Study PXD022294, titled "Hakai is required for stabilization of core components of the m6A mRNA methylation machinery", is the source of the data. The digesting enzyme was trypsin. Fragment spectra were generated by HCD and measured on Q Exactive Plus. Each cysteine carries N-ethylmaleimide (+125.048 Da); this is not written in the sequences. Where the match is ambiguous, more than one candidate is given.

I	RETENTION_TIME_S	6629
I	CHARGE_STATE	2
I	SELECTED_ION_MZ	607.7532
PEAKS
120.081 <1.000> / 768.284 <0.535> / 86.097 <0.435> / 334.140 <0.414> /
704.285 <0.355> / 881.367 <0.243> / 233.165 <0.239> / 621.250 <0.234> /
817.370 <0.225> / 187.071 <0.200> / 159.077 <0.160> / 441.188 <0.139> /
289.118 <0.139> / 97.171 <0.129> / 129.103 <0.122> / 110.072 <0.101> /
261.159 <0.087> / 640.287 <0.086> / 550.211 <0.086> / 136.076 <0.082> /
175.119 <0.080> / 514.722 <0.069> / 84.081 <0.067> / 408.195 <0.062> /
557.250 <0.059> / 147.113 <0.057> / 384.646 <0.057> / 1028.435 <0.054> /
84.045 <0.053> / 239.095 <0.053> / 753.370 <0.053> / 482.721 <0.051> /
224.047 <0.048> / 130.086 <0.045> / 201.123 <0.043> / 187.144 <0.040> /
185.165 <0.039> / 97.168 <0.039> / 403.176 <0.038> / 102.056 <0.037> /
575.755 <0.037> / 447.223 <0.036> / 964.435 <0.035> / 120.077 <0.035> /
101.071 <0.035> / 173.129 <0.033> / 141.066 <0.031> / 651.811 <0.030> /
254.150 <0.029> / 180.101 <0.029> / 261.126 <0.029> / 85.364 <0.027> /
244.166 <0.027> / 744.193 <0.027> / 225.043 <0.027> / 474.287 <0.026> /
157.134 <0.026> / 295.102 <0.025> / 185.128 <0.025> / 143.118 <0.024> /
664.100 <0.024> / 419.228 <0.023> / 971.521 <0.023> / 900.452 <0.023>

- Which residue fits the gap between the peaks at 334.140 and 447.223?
  The peaks are 113.083 apart, matching leucine or isoleucine (L/I) with residue mass 113.084.

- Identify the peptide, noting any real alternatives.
  DAFIM(ox)AM(ox)CR - very high

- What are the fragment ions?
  {"86.097": "imm L/I", "120.081": "imm F", "159.077": "a2", "175.119": "y1", "187.071": "b2", "233.165": "FI-CO internal", "261.126": "IM(ox) internal", "261.159": "FI internal", "334.140": "b3", "384.646": "y5(2+)", "403.176": "y2", "408.195": "FIM(ox) internal", "419.228": "a4", "441.188": "y6(2+)", "447.223": "b4", "482.721": "y7-CH4SO(2+)", "514.722": "y7(2+)", "550.211": "y3", "557.250": "y4-CH4SO", "575.755": "precursor-CH4SO(2+)", "621.250": "y4", "704.285": "y5-CH4SO", "768.284": "y5", "817.370": "y6-CH4SO", "881.367": "y6", "964.435": "y7-CH4SO", "1028.435": "y7"}

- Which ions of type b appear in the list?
  b2, b3 and b4.

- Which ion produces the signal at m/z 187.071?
  The ion b2 gives the peak at m/z 187.071; it corresponds to the first 2 residues (DA), charge 1+.

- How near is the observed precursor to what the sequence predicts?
  Taking 607.7538 as the calculated m/z, the error equals -0.9 ppm.

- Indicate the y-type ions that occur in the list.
  y1, y2, y3, y4, y5, y6 and y7.